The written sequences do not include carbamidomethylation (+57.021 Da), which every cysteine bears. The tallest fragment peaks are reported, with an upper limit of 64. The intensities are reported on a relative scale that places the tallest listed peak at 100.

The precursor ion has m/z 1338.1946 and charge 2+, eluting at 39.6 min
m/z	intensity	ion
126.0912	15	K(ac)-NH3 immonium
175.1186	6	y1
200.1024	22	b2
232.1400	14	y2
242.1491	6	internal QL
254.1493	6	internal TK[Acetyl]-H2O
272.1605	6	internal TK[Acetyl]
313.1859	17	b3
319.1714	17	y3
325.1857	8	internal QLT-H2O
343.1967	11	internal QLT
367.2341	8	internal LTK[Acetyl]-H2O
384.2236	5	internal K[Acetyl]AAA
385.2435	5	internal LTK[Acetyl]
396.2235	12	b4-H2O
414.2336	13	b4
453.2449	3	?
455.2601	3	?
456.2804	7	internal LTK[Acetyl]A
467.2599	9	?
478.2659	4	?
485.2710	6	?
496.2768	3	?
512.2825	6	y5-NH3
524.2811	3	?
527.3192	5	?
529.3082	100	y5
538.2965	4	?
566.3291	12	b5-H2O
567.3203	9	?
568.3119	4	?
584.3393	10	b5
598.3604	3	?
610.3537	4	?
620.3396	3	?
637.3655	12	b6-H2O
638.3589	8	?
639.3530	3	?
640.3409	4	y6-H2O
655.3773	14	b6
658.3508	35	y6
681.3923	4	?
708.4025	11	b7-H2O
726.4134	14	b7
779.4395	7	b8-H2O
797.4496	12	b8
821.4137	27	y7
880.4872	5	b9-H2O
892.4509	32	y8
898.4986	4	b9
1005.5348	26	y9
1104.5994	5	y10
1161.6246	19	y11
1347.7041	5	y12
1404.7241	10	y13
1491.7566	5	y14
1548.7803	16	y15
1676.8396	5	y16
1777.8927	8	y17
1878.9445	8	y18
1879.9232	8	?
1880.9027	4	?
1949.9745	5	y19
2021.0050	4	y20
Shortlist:
- AQLTK[Acetyl]AAATTQGSGWGVLAYEPLSGR	99%
PTMs: acetylation on K5; Molecular formula: C118H187N33O38; Theoretical neutral mass: 2674.3715 Da; Error: +1.2 ppm; Share of listed intensity explained: 87%; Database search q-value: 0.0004; Measured neutral mass: 2674.375 Da; Order taken from the database: A1-Q2, P22-L23

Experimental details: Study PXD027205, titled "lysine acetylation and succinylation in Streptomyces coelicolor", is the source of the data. Sample species: Streptomyces coelicolor. Sample conditions: strain: M145; material: mycelium cells; medium: TSB with 50 mM glucose; time: log phase, 2 days. Peptides were produced with trypsin as the protease. MS instrument: Q Exactive HF-X | fragmentation: HCD.